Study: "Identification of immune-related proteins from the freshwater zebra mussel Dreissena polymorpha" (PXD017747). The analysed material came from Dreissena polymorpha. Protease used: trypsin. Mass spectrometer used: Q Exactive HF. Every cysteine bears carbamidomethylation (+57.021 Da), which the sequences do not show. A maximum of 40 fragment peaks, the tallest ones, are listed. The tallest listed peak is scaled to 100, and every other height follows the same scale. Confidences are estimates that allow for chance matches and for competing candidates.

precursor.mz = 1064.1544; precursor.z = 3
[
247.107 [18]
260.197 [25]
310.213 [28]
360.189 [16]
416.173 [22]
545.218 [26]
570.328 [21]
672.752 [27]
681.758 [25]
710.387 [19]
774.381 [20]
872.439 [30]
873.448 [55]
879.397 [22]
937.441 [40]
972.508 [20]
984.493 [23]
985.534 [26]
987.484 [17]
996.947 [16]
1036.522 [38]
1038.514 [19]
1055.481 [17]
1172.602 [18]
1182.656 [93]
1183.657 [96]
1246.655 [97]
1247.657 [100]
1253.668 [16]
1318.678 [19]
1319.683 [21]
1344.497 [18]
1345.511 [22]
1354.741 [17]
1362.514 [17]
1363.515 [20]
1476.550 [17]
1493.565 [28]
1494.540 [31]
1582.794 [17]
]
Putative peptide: MFNDPQGCGEQTMIYTAPIVYGM(ox)YFLK (60%)
Precursor neutral mass: 3189.441 Da
Assignments: 260.197 -> y2 | 570.328 -> y4 | 710.387 -> y6-CH4SO | 774.381 -> y6 | 873.448 -> y7-CH4SO | 937.441 -> y7 | 1036.522 -> y8 | 1182.656 -> y10-CH4SO | 1183.657 -> y10-CH4SO M+1 | 1246.655 -> y10 | 1247.657 -> y10 M+1 | 1354.741 -> y12-CH4SO